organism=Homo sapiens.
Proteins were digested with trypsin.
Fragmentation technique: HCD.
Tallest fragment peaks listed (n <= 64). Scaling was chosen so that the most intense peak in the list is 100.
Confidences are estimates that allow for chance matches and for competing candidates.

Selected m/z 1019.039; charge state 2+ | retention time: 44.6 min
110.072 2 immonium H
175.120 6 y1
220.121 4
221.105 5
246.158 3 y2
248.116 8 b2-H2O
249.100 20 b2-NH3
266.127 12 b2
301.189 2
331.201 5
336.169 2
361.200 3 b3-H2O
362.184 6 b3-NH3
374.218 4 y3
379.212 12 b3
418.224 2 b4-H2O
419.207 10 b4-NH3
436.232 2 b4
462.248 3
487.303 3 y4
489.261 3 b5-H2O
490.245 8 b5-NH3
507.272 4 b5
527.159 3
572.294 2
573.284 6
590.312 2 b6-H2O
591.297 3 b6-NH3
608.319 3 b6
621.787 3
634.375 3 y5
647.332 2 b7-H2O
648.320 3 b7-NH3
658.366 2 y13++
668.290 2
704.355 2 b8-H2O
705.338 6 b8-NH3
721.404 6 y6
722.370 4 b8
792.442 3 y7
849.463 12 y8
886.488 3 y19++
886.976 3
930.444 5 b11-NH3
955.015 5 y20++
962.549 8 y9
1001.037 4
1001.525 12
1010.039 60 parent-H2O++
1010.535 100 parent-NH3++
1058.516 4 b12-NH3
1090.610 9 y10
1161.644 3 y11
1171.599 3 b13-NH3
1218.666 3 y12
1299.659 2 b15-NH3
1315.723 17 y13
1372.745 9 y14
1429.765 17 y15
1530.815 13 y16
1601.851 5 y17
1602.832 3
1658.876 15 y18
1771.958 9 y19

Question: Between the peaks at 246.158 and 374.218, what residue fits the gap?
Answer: A residue mass of 128.059, that of glutamine (Q), matches the observed gap of 128.060.

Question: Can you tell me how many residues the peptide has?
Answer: 21 residues long.

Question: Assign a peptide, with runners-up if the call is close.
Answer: QHLGATGGPGAQLGASFLQAR (very high, 99%)

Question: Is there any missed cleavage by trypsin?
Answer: There are none.

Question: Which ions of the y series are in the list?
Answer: y1, y2, y3, y4, y5, y6, y7, y8, y9, y10, y11, y12, y13, y14, y15, y16, y17, y18, y19 and y20.